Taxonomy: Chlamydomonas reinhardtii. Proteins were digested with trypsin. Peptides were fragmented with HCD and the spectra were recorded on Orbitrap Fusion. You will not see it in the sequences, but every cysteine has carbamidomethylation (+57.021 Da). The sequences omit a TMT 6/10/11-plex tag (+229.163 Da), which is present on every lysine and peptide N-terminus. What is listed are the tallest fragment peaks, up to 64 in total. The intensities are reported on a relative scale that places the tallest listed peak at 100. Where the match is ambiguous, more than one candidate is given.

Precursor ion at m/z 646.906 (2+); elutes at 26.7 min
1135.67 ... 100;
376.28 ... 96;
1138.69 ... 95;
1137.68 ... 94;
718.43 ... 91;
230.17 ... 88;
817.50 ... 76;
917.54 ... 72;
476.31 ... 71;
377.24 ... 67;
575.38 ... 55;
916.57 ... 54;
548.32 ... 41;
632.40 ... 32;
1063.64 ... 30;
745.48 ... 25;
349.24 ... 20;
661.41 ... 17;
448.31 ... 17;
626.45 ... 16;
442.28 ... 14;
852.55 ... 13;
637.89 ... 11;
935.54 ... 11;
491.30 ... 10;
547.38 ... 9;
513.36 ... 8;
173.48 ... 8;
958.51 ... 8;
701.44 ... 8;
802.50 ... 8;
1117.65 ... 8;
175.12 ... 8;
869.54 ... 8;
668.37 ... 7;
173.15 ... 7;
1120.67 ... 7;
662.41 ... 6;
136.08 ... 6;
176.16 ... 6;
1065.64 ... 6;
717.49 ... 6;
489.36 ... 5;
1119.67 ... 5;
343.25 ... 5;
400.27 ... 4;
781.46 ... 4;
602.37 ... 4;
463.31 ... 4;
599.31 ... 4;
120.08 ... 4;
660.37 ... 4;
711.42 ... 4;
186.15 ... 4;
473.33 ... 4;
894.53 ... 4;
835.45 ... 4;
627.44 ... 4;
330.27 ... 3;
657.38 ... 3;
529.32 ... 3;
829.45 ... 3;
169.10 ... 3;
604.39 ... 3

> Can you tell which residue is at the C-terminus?
K, that is, lysine.

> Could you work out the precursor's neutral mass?
1291.797 Da, found by subtracting 1.00728 from the m/z and multiplying the difference by 2.

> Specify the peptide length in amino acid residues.
A total of 8 residues.

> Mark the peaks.
y1 +K	376.28
y2 +D	491.30
y3 +G	548.32
y4 +L	661.41
y5 +G	718.43
y6 +V	817.50
y7 +V	916.57
b1 +F	377.24
b2 +V	476.31
b3 +V	575.38
b4 +G	632.40
b5 +L	745.48
b6 +G	802.50
a1	349.24
a2	448.31
a3	547.38
a5	717.49
precursor-H2O^2	637.89
Imm-F	120.08
cleaved tag	230.17

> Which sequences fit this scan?
FVVGLGDK 99%

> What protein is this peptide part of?
AAA+ ATPase domain-containing protein (CHLRE_14g625400v5, A8IV67), residues 115 to 122.